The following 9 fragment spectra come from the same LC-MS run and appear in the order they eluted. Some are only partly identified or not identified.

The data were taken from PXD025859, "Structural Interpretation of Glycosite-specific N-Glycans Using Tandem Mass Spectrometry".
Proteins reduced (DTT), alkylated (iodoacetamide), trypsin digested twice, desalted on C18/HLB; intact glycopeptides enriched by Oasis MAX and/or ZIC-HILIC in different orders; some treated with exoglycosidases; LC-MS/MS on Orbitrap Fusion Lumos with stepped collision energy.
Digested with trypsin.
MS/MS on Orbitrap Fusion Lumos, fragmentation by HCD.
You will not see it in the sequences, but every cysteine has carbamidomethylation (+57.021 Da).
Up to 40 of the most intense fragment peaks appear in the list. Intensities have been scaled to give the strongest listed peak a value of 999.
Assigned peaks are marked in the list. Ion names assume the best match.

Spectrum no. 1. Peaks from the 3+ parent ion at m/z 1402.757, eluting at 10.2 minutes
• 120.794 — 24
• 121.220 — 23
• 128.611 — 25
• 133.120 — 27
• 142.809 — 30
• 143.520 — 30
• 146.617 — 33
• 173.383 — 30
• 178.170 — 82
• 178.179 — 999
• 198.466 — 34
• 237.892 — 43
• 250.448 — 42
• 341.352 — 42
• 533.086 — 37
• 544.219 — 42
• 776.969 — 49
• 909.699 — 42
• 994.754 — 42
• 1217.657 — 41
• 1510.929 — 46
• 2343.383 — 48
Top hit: none found

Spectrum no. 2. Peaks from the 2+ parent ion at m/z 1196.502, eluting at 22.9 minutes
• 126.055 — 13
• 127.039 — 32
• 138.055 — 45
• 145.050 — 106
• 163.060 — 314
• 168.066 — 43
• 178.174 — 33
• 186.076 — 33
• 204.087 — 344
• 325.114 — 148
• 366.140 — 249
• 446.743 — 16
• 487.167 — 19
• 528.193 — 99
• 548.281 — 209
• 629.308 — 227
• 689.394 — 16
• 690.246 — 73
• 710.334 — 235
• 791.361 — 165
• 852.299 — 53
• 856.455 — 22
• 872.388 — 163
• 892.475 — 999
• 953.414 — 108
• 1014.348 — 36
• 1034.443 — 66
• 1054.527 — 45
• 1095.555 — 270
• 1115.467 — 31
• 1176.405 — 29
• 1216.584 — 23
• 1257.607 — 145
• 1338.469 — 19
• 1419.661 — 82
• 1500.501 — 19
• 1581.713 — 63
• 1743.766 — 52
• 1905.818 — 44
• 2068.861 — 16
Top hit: unknown

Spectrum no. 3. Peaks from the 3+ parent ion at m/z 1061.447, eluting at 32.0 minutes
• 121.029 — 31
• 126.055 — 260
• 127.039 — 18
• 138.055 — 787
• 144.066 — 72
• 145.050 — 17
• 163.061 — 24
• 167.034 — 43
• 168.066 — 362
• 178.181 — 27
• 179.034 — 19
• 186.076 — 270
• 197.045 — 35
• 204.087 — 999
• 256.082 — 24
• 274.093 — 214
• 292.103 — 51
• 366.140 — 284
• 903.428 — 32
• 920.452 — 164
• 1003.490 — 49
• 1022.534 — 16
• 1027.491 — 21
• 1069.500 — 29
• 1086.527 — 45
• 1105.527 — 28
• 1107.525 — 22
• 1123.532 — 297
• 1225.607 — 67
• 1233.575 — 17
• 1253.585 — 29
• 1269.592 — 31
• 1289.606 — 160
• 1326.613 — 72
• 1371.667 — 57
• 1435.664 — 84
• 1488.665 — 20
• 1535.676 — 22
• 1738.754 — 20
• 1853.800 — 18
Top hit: unassigned

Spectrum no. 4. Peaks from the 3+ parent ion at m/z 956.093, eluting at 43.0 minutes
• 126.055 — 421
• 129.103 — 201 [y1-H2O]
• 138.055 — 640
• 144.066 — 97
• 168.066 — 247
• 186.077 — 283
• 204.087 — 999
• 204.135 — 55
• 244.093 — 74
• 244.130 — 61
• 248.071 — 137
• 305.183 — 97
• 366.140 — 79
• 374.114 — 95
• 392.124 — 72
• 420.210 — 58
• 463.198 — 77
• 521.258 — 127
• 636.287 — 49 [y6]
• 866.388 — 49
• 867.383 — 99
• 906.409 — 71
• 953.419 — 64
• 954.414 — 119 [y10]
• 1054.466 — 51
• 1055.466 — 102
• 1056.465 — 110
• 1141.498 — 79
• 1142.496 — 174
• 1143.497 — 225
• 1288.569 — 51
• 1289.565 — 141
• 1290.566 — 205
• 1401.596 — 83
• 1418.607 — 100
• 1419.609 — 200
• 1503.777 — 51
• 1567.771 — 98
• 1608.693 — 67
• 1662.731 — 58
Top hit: EDKSSAIDWSKSLM(+15.99)NGFGSSSEGSSEK
Certainty: about even
Other contenders: AGCTATCPVCFASAAERCAKNGYTSR (less likely)
The evidence is split between these peptides.

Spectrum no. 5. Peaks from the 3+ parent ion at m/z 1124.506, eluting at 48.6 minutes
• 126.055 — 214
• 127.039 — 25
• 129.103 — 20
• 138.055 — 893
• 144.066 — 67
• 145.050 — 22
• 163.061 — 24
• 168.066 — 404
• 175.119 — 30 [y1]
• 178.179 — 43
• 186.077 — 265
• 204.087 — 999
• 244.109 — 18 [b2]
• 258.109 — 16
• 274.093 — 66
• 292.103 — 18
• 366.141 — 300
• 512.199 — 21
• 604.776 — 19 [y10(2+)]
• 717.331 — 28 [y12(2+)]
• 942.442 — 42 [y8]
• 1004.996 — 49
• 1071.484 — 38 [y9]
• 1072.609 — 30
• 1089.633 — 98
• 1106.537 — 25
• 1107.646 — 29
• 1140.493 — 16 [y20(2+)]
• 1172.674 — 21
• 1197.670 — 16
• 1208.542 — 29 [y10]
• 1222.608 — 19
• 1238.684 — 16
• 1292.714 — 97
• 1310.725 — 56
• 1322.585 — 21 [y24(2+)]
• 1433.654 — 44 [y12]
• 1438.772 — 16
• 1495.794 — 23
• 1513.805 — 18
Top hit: GWNEGALGGHLSESGVEEEPQHESGQHQTER
Certainty: highly likely
Other contenders: none in contention
Mods: none
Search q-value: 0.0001
Organism: Mus musculus
Residues whose order the peaks leave open: G1-W2, N3-L7, G8-L11, S12-E19, P20-Q21, S24-E30

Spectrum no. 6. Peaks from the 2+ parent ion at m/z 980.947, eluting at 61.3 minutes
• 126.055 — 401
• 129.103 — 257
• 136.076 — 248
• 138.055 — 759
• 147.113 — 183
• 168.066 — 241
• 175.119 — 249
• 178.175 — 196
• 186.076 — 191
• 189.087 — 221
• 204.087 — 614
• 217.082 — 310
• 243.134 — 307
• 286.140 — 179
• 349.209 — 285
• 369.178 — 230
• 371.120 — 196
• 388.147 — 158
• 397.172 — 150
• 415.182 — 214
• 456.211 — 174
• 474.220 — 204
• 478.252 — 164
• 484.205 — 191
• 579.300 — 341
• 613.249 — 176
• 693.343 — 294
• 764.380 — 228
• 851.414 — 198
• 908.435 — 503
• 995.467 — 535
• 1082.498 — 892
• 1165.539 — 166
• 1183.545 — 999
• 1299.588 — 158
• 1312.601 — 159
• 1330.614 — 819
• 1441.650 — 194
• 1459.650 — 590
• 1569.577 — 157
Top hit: unknown
Several fragments fit a peptide of similar m/z: SENGLEFTSSGSANTETTK, charge 2, m/z 980.45; its peaks: y1 (147.113); b2 (217.082); y3 (349.209); b4 (388.147); y4 (478.252); y5 (579.300); y6 (693.343); y7 (764.380); y8 (851.414); y9 (908.435); y10 (995.467); y11 (1082.498); y12 (1183.545); y13 (1330.614); y14 (1459.650)

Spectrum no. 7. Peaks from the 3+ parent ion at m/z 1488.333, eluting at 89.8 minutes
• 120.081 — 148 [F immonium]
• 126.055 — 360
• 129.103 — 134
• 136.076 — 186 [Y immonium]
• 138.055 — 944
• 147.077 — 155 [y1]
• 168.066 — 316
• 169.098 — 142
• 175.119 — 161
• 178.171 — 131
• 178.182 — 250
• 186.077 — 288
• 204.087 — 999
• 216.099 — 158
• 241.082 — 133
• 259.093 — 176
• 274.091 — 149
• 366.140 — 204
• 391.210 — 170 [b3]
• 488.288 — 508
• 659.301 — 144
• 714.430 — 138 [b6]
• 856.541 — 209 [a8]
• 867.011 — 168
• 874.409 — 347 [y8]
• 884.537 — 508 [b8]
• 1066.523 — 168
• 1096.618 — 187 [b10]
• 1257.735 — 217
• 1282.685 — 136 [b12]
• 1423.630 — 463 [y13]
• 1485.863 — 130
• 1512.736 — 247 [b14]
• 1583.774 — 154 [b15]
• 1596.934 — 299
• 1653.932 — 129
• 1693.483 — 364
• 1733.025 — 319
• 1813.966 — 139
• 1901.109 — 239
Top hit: SFRPLLGLPDADDDAFEEYSADVEEEEPEADHPQMGVSQQ
Certainty: highly likely
Other contenders: none in contention
Mods: none
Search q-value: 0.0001
Residues whose order the peaks leave open: S1-R3, P4-L6, G7-L8, P9-D10, A11-D12, F16-E27, P28-H32, P33-Q39

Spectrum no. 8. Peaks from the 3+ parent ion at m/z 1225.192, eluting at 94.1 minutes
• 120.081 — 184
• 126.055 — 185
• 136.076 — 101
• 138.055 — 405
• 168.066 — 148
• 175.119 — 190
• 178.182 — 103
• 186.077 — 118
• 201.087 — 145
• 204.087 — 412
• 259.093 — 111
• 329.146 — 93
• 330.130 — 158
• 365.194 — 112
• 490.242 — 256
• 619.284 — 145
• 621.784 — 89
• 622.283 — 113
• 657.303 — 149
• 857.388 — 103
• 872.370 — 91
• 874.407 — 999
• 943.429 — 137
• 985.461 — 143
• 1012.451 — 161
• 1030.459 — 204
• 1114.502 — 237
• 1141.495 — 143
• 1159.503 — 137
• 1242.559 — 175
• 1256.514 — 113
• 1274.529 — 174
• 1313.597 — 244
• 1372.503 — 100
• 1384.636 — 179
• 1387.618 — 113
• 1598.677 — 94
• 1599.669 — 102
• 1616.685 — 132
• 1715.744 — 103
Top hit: unidentified

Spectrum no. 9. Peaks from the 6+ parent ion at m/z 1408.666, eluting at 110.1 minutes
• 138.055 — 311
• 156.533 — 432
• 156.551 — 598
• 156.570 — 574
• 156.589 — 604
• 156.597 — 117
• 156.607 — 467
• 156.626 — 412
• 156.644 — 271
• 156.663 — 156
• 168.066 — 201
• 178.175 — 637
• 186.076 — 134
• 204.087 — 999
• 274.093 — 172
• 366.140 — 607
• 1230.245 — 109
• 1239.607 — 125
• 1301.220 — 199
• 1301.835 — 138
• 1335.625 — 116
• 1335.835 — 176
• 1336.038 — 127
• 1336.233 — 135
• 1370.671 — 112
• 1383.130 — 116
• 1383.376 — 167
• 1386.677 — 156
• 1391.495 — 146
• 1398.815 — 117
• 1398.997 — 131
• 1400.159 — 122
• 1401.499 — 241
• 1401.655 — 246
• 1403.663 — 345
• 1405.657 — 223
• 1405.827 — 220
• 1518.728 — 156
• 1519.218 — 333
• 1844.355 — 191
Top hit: no reliable match